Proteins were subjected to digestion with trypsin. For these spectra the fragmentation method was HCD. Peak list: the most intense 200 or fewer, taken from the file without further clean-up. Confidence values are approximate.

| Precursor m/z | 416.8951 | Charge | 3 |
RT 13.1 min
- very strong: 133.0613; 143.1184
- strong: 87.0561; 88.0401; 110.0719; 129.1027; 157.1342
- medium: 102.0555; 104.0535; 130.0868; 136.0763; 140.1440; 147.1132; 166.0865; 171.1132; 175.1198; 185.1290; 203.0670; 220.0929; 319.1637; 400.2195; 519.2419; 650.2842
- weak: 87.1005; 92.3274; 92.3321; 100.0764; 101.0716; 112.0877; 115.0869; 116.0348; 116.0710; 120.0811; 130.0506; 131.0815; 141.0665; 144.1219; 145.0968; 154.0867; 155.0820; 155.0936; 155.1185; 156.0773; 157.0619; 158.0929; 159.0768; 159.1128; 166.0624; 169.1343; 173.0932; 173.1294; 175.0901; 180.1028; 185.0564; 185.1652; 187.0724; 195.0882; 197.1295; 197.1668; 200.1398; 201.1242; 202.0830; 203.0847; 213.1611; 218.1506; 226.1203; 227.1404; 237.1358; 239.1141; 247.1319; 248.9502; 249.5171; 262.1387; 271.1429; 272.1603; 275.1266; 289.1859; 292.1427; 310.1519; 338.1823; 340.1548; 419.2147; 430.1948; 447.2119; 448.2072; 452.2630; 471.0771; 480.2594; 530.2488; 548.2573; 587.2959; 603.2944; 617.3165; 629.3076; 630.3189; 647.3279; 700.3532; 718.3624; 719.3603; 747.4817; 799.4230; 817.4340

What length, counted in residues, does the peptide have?
Residues: 12.

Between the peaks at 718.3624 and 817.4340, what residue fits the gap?
gap=99.0716; residue=valine (V); residue mass=99.0684

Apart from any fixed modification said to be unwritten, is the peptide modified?
No, nothing to report.

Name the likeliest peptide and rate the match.
AVTAHHTVLVSN
Est. probability: 99%

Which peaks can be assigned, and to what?
87.0561 imm(N), 110.0719 imm(H), 116.0348 y1-NH3, 133.0613 y1, 143.1184 a2, 144.1219 a2 isotope, 171.1132 b2, 202.0830 y2-H2O, 203.0670 y2-NH3, 220.0929 y2, 272.1603 b3, 292.1427 internal TAH-H2O, 310.1519 internal TAH, 319.1637 y3, 338.1823 internal HTV, 400.2195 b8-H2O^2+, 447.2119 internal TAHH, 452.2630 a5, 480.2594 b5, 617.3165 b6, 700.3532 b7-H2O, 718.3624 b7, 719.3603 b7 isotope, 799.4230 b8-H2O, 817.4340 b8

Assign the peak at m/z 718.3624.
The ion observed at m/z 718.3624 is b7. It represents the first 7 residues (AVTAHHT), charge 1+.

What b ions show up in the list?
b2, b3, b5, b6, b7 and b8.

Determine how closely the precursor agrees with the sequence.
The calculated m/z comes out at 416.8947, for an error of +1.0 ppm.